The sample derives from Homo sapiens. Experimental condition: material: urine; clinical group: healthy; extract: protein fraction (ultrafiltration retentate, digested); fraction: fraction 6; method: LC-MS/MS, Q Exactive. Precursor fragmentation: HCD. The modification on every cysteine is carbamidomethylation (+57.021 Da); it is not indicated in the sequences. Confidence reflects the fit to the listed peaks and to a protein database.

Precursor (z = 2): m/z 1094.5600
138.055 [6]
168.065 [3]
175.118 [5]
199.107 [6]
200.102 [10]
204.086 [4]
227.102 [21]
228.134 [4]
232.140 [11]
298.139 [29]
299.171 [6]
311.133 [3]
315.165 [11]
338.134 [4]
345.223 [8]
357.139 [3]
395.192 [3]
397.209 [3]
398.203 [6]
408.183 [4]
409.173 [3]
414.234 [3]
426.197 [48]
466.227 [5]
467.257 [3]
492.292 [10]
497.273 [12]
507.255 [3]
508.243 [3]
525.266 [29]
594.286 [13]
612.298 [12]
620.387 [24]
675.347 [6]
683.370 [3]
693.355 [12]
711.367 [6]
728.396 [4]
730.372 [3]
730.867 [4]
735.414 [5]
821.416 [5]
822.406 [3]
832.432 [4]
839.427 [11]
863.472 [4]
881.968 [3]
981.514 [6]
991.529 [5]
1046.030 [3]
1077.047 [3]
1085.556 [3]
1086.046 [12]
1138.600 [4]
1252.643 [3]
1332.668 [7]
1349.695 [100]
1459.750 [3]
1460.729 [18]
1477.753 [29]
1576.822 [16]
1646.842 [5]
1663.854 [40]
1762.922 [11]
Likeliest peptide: PEAQVSVQPNFQQDKFLGR - 0.99
Mods: none
Chemical formula: C97H150N28O30
Monoisotopic mass: 2187.1073 Da
Precursor mass error: -0.8 ppm
Share of listed intensity explained: 92%
Bonds covered: 18 of 18
From protein: Prostaglandin-H2 D-isomerase (PTGDS, P41222)
Residues: 24-42
Peaks accounted for:
1349.695  y11
426.197  b4
1663.854  y14
525.266  b5
298.139  b3
1477.753  y12
620.387  y5
227.102  b2
1460.729  y12-NH3
1576.822  y13
594.286  b6-H2O
612.298  b6
1086.046  parent-NH3++
497.273  a5
693.355  b7-H2O
315.165  int QVS
232.140  y2
1762.922  y15
839.427  b8
492.292  y4
200.102  int AQ
345.223  y3
1332.668  y11-NH3
675.347  y11++
981.514  y17++
711.367  b7
398.203  a4
199.107  a2
299.171  int AQV
175.118  y1
821.416  b8-H2O
991.529  y8
735.414  y6
1138.600  y9
228.134  int QV
730.867  y12-NH3++
832.432  y14++
863.472  y7
408.183  b4-H2O
414.234  int QVSV
1252.643  y10
1085.556  parent-H2O++
1459.750  y12-H2O
730.372  y12-H2O++
507.255  b5-H2O
881.968  y15++
508.243  b5-NH3
409.173  b4-NH3
1046.030  y18++
683.370  a7